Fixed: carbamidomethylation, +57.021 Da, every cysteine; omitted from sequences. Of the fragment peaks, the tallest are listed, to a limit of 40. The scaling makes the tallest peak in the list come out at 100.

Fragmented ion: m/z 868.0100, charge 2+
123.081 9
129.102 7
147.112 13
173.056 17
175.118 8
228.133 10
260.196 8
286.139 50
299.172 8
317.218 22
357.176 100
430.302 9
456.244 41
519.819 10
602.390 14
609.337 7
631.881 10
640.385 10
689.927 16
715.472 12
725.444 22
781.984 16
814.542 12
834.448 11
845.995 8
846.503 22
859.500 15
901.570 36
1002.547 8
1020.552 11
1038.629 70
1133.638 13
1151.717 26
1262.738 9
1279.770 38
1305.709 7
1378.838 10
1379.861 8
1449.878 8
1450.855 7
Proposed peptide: (carb)-EIAVQIHSVITAIGIK
Match probability: 0.99
Other candidates: none
Molecular formula: C78H135N21O23 | Calculated mass: 1734.0040 Da | Intensity explained: 90% | Species: Homo sapiens
Fragment ions: y1 (147.112); y2 (260.196); y3 (317.218); y4 (430.302); y6 (602.390); y7 (715.472); y8 (814.542); y9 (901.570); y10 (1038.629); y10++ (519.819); y11 (1151.717); y12 (1279.770); y12++ (640.385); y13 (1378.838); y13++ (689.927); y14 (1449.878); y14++ (725.444); y15++ (781.984); b1 (173.056); b2 (286.139); b3 (357.176); b4 (456.244); b7 (834.448); b9 (1020.552); b10 (1133.638); b12 (1305.709); y1-H2O (129.102); y12-NH3 (1262.738); y12-NH3++ (631.881); b9-H2O (1002.547); precursor-NH3++ (859.500); internal VQ (228.133); internal AVQ (299.172)

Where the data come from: The origin of the sample is Homo sapiens. enzyme=trypsin. The method of fragmentation was HCD.